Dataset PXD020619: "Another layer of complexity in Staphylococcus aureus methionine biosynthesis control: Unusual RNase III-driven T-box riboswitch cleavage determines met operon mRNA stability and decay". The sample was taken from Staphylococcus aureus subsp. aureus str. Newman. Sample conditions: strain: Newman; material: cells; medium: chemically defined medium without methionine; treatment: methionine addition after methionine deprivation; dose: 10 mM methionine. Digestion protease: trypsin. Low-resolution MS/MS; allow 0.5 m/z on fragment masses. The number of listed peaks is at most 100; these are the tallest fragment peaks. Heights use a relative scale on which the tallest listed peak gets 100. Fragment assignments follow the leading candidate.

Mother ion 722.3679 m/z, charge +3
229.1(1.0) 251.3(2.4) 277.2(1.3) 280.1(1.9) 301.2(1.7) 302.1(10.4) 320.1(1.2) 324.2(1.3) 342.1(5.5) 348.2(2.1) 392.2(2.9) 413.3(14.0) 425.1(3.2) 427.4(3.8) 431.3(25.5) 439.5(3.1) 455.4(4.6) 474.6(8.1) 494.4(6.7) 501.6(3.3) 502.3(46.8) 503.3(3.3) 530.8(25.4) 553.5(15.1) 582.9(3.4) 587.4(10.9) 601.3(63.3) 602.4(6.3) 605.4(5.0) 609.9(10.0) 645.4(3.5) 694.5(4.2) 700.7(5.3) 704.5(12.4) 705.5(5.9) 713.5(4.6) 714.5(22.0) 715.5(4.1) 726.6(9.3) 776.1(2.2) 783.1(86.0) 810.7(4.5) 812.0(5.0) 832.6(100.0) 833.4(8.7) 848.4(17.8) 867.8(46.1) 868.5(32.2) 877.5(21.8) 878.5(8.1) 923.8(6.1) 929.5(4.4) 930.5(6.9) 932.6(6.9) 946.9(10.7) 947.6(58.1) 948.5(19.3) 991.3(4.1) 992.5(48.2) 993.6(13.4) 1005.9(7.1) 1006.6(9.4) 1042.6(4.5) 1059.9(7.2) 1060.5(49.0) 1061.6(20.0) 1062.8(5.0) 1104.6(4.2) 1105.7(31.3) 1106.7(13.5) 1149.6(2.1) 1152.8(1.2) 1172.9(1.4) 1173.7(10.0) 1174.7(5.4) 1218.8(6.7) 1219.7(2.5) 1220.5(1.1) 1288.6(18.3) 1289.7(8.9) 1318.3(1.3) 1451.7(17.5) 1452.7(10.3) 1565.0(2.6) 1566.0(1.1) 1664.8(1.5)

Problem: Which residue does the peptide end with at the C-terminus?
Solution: Lysine, K.

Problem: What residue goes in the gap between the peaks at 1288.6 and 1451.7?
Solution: A difference of 163.1 is observed; it matches tyrosine (Y), residue mass 163.1.

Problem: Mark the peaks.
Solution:
302.1	y2 +FK[Label:13C(6)15N(2)]
431.3	y3 +E
502.3	y4 +A
601.3	y5 +V
714.5	y6 +L
877.5	y7 +Y
992.5	y8 +D
1105.7	y9 +I
553.5	y9^2
1218.8	y10 +I
609.9	y10^2
605.4	b6
848.4	b8 +DQ
947.6	b9 +V
474.6	b9^2
1060.5	b10 +I
530.8	b10^2
1173.7	b11 +I
587.4	b11^2
1288.6	b12 +D
1451.7	b13 +Y
726.6	b13^2
783.1	b14^2 +L
832.6	b15^2 +V
867.8	b16^2 +A
932.6	b17^2 +E
413.3	y3-H2O
929.5	b9-H2O
930.5	b9-NH3
1042.6	b10-H2O
503.3	y4 iso1
602.4	y5 iso1
715.5	y6 iso1
878.5	y7 iso1
948.5	b9 iso1
993.6	y8 iso1
1061.6	b10 iso1
1106.7	y9 iso1
1174.7	b11 iso1
1219.7	y10 iso1
1289.7	b12 iso1
1452.7	b13 iso1

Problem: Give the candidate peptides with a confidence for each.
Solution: {"LGGDDFDQVIIDYLVAEFK[Label:13C(6)15N(2)]": "99%"}

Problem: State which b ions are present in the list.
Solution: b6, b8, b9, b10, b11, b12, b13, b14, b15, b16 and b17.

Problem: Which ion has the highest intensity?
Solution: m/z: 832.6 | Ion: b15^2 | Description: the first 15 residues (LGGDDFDQVIIDYLV), charge 2+